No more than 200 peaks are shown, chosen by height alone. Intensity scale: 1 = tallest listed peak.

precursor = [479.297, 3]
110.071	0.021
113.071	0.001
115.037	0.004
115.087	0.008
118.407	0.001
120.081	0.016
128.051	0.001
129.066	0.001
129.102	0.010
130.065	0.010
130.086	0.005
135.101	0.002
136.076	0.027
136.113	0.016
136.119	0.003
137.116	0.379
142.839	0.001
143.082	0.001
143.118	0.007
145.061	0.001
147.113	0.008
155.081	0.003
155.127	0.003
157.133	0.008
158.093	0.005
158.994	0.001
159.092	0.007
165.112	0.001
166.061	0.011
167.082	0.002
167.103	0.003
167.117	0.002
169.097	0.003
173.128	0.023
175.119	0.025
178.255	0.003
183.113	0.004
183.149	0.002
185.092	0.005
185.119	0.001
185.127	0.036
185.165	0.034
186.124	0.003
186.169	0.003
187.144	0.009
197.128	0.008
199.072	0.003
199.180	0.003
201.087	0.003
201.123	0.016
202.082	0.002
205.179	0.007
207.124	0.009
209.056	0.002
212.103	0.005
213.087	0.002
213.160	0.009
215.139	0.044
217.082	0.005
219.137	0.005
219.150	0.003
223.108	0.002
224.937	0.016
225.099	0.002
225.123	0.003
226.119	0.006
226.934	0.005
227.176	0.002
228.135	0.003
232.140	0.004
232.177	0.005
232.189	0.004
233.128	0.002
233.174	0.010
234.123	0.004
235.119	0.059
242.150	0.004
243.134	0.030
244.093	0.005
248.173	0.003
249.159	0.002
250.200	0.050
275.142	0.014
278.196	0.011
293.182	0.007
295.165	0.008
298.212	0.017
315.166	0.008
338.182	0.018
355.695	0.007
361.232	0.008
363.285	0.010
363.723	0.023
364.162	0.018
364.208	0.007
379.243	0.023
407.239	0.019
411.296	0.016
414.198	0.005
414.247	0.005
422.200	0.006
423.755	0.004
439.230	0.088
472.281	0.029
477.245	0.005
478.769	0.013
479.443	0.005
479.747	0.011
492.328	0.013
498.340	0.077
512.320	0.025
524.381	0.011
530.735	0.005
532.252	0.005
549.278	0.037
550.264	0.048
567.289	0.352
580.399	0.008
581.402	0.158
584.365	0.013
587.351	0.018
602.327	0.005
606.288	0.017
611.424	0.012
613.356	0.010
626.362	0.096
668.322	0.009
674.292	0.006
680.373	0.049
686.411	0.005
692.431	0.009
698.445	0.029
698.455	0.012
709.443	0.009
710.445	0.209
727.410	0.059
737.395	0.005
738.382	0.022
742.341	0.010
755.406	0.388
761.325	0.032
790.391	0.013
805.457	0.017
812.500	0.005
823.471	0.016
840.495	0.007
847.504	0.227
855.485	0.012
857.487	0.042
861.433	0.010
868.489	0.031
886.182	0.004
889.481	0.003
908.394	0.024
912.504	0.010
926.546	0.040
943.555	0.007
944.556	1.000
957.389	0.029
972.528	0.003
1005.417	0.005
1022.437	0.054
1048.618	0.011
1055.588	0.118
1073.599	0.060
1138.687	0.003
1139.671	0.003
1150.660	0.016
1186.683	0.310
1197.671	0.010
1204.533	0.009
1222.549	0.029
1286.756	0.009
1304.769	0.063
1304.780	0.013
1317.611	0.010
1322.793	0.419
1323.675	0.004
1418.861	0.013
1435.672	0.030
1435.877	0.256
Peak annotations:
  185.127 y1
  298.212 y2
  411.296 y3
  524.381 y4
  581.402 y5
  710.445 y6
  847.504 y7
  944.556 y8
  1073.599 y9
  1186.683 y10
  1322.793 y11
  250.200 b2
  363.285 b3
  492.328 b4
  363.723 b6++
  855.485 b7
  912.504 b8
  167.117 y1-H2O
  692.431 y6-H2O
  926.546 y8-H2O
  1055.588 y9-H2O
  1304.780 y11-H2O
  232.189 b2-H2O
  233.174 b2-NH3
  1435.877 p
  199.180 internal LL-CO
  207.124 internal PH-CO
  215.139 internal LE-CO
  225.123 internal LE-H2O
  227.176 internal LL
  235.119 internal PH
  243.134 internal LE
  361.232 internal K[Label:13C(6)15N(2)]LE-H2O
  364.162 internal EPH
  379.243 internal K[Label:13C(6)15N(2)]LE
  477.245 internal LEPH
  110.071 immonium H
Likeliest peptide: LK[Label:13C(6)15N(2)]LEPHEGLLLR[Label:13C(6)15N(4)] - 0.99
PTMs: a heavy SILAC label on K2 and a heavy SILAC label on R12; Molecular formula: C53[13C]12H112N12[15N]6O17; Calculated monoisotopic mass: 1434.8678 Da; Explained intensity: 53%; Cleavages seen: 11 of 11; Source protein: Amino acid transporter heavy chain SLC3A2 (SLC3A2, P08195); Residues: 614-625; Organism: Homo sapiens; Neutral mass: 1434.869 Da

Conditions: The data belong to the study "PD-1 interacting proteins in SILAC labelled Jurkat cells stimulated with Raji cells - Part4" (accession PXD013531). Sample from Homo sapiens. Conditions of this sample: strain: Jurkat T cells with heavy-labelled Raji B cells; material: PD-1-OST affinity-purified complexes from cell lysate; extract: Strep-Tactin affinity purification. The protein sample was treated with trypsin for digestion. The mass spectrometer was Orbitrap Fusion Lumos. Note that fragments of known charge are reported as if singly charged.